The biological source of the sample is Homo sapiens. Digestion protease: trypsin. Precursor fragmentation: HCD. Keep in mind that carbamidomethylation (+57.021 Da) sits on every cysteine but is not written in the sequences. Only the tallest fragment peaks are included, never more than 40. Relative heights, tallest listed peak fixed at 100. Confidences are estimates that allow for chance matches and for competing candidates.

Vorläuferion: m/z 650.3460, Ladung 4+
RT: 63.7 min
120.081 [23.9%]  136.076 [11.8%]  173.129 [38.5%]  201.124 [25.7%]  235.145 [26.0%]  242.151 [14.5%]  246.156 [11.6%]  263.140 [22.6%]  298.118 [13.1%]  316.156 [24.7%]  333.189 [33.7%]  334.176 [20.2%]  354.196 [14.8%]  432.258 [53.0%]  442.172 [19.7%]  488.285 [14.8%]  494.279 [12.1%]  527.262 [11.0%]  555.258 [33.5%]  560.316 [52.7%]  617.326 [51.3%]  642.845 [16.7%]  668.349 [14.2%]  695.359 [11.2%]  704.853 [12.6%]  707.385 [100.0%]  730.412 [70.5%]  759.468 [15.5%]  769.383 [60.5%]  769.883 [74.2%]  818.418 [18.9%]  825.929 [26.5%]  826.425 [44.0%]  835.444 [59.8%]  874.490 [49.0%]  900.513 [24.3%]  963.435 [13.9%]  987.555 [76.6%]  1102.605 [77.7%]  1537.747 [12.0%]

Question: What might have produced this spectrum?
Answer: VYALQPLDHEELELLQFQVSAR - 0.99

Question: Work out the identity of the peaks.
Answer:
m/z 246.156: y(2)
m/z 333.189: y(3)
m/z 432.258: y(4)
m/z 560.316: y(5)
m/z 707.385: y(6)
m/z 354.196: y(6)++
m/z 835.444: y(7)
m/z 263.140: b(2)
m/z 334.176: b(3)
m/z 704.853: b(12)++
m/z 1537.747: b(13)
m/z 769.383: b(13)++
m/z 825.929: b(14)++
m/z 818.418: y(7)-NH3
m/z 235.145: a(2)
m/z 242.151: LQ internal
m/z 120.081: F immonium
m/z 136.076: Y immonium
m/z 769.883: b(13)++ M+1
m/z 826.425: b(14)++ M+1

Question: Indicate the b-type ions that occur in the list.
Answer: b2, b3, b12, b13 and b14.